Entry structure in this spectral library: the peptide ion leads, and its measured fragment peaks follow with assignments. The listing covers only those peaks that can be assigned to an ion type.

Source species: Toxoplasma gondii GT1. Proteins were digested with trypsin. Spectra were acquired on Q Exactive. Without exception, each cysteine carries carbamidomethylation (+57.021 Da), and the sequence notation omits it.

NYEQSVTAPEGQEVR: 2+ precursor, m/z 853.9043
136.076  0.071 immonium Y
175.119  0.096 y1
201.124  0.027 internal VT
216.098  0.039 internal QS
240.098  0.055 internal EQ-18
250.118  0.274 a2
258.109  0.046 internal EQ
261.086  0.061 b2-17
274.187  0.072 y2
278.114  0.263 b2
293.114  0.052 internal YE
389.146  0.035 b3-18
390.130  0.042 b3-17
403.229  0.026 y3
407.156  0.235 b3
421.172  0.050 internal YEQ
518.188  0.033 b4-17
535.218  0.036 b4
588.311  0.139 y5
604.235  0.063 b5-18
622.248  0.063 b5
703.300  0.055 b6-18
717.351  0.025 y6
797.379  0.041 y7-17
814.405  0.990 y7
885.443  0.410 y8
986.490  1.000 y9
1085.560  0.247 y10
1172.592  0.407 y11
1282.641  0.028 y12-18
1283.632  0.065 y12-17
1300.650  0.208 y12
1429.686  0.085 y13
Est. probability: 99%

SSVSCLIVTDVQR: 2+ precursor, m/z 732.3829
101.071  0.152 immonium Q
133.043  0.217 immonium C(cam)
175.119  0.628 y1
256.127  0.365 b3-18
361.157  0.169 internal SCL
402.247  0.215 y3
618.321  0.430 y5
717.385  1.000 y6
830.476  0.793 y7
943.560  0.395 y8
1103.581  0.309 y9
1190.631  0.354 y10
Est. probability: 99%

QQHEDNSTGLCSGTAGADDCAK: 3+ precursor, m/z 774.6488
248.069  0.090 internal CS
378.182  0.178 y3
490.197  0.162 b9-18^2
493.204  0.232 y4
608.232  0.202 y5
679.271  0.180 y6
735.272  0.144 b6-17
736.291  1.000 y7
807.329  0.609 y8
821.321  0.071 b7-18
822.306  0.070 b7-17
839.319  0.099 b7
908.378  0.263 y9
922.358  0.067 b8-18
947.390  0.147 y10-18
965.399  0.429 y10
979.380  0.144 b9-18
980.375  0.169 b9-17
997.391  0.347 b9
1034.429  0.229 y11-18
1052.426  0.508 y11
1092.468  0.137 b10-18
1093.464  0.194 b10-17
1110.465  0.320 b10
1194.443  0.068 y12-18
1195.445  0.081 y12-17
1212.457  0.267 y12
Est. probability: 99%

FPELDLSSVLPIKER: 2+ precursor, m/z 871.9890
120.081  0.854 immonium F
175.119  0.229 y1
199.108  0.100 internal PE-28
217.134  0.230 a2
227.102  0.261 internal PE
245.129  0.236 b2
304.162  0.066 y2
340.188  0.161 internal PEL
374.170  0.332 b3
432.255  0.095 y3
455.213  0.342 internal PELD
459.259  0.116 a4
487.254  0.121 b4
568.297  0.091 internal PELDL
602.280  0.302 b5
642.392  0.674 y5
655.330  0.063 internal PELDLS
685.402  0.072 y12^2
687.368  0.160 a6
715.363  0.108 b6
755.477  0.357 y6
798.454  0.303 y14^2
862.977  0.072 precursor-18^2
941.578  0.496 y8
970.487  0.070 b9-18
1028.609  1.000 y9
1101.590  0.065 b10
1141.696  0.435 y10
1256.720  0.561 y11
1369.805  0.266 y12
1498.851  0.241 y13
Est. probability: 99%